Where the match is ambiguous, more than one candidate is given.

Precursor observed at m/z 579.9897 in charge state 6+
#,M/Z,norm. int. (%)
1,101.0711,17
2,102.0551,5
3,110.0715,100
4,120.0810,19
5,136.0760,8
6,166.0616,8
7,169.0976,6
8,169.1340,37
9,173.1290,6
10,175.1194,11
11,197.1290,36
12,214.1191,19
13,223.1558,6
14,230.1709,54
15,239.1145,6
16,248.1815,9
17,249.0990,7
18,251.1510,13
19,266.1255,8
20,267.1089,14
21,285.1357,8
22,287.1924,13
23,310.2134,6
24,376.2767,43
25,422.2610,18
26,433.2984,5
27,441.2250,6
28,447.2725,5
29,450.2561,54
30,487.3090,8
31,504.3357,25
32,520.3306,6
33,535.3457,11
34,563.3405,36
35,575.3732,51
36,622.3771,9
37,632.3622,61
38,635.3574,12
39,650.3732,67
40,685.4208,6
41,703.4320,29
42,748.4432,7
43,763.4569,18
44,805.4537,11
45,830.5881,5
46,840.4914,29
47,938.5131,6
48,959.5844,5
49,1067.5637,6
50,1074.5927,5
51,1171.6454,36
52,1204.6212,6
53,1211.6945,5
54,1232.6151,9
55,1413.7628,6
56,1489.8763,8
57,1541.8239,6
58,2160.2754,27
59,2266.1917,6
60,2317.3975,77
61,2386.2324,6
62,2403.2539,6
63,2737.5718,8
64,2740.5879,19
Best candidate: (tmt)-GYISIPVIHEQNVTRPAAQPSFHQAQK(tmt) [very high]
Chemical formula: C151[13C]8H250N42[15N]2O43
Calculated mass: 3473.8938 Da
Explained intensity: 73%
Cleavages seen: 15 of 26
Taxon: Homo sapiens
Stretches of unproven order: P6-V7, E10-Q19, S21-F22
Peak identities: 376.2767 y1, 504.3357 y2, 575.3732 y3, 703.4320 y4, 840.4914 y5, 1074.5927 y7, 1171.6454 y8, 2266.1917 y18, 2403.2539 y19, 287.1924 b1, 450.2561 b2, 563.3405 b3, 650.3732 b4, 763.4569 b5, 959.5844 b7, 487.3090 y2-17, 685.4208 y4-18, 2386.2324 y19-17, 1541.8239 b26-17(2+), 422.2610 a2, 535.3457 a3, 622.3771 a4, 169.0976 int. PA, 169.1340 int. PV-28, 197.1290 int. PV, 214.1191 int. NV, 223.1558 int. IH-28, 239.1145 int. HE-28, 249.0990 int. HE-18, 251.1510 int. IH, 266.1255 int. HQ, 267.1089 int. HE, 285.1357 int. FH, 310.2134 int. IPV, 447.2725 int. PVIH, 101.0711 imm(Q), 102.0551 imm(E), 110.0715 imm(H), 120.0810 imm(F), 136.0760 imm(Y), 230.1709 tag ion

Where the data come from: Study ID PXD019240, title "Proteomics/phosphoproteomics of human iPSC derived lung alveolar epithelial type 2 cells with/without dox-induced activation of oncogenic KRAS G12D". This one is from Homo sapiens. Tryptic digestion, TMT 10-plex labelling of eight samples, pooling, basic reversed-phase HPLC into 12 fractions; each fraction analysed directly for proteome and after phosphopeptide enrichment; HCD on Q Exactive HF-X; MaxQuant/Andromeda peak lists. Recorded for this sample: strain: iPSC line with NKX2-1 GFP and SFTPC tdTomato reporters; material: iPSC-derived alveolar epithelial type 2 cells; genotype: doxycycline-inducible KRAS G12D in AAVS1; extract: whole proteome; tmt mix: doxycycline vs vehicle. Proteolytic enzyme: trypsin. Instrument used: Q Exactive HF-X. Peaks come from MaxQuant's processed lists, in which most multiply charged fragments are given as 1+.